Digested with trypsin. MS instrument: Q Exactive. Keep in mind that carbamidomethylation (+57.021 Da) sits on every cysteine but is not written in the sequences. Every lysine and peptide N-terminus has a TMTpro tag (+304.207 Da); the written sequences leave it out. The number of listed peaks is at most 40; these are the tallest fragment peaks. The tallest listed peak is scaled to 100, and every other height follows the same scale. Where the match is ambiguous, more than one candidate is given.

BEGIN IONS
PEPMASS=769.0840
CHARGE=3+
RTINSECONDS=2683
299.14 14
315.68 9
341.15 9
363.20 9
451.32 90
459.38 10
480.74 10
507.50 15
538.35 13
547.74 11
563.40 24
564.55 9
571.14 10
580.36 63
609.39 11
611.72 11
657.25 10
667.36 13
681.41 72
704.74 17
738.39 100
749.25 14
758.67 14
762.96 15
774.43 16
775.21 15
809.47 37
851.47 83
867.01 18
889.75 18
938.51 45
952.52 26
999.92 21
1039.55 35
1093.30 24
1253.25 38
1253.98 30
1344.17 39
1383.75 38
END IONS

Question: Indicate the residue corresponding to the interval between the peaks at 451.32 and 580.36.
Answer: With a residue mass of 129.04, glutamate (E) matches the gap of 129.04.

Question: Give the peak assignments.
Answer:
y1+ +K	451.32
y2+ +E	580.36
y3+ +T	681.41
y4+ +Q	809.47
y5+ +E	938.51
y6+ +T	1039.55
b4+	667.36
b5+ +A	738.39
b6+ +L	851.47
b7+ +T	952.52

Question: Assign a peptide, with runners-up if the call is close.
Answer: SSSTALTTNVTEQTEK
How sure: 99%

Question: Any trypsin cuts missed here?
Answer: No.

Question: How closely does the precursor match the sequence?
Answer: The mass error is -0.2 ppm, as the calculated m/z is 769.0841.